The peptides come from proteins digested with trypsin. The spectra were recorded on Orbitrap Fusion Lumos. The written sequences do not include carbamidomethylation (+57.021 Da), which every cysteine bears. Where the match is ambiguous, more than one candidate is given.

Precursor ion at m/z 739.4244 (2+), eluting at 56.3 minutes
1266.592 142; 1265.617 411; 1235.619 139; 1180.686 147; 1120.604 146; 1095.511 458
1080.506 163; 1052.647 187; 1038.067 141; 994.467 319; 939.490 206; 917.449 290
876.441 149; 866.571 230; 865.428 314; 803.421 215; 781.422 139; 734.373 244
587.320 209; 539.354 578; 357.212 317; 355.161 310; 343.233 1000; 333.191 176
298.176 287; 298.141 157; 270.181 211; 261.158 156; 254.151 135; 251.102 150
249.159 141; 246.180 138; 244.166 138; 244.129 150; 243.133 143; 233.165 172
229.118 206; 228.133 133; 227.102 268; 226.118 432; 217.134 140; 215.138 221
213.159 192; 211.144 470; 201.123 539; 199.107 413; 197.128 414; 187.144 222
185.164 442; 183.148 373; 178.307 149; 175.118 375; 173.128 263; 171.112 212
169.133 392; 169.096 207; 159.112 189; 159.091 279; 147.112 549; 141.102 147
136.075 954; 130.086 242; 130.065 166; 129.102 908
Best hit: APEQWTLIPVPVK
Confidence: confident
Alternative assignments: -
Modifications: none | Precursor error: +0.1 ppm | Residues whose order the peaks leave open: A1-P2, T6-I8, P9-V10
Assigned peaks: y1-H2O 129.102 | y1-NH3 130.086 | a2 141.102 | y1 147.112 | immonium W 159.091 | b2 169.096 | y2 246.180 | b3 298.141 | y3 343.233 | int PEQ 355.161 | y5 539.354 | y8 866.571 | b8 939.490 | y9 1052.647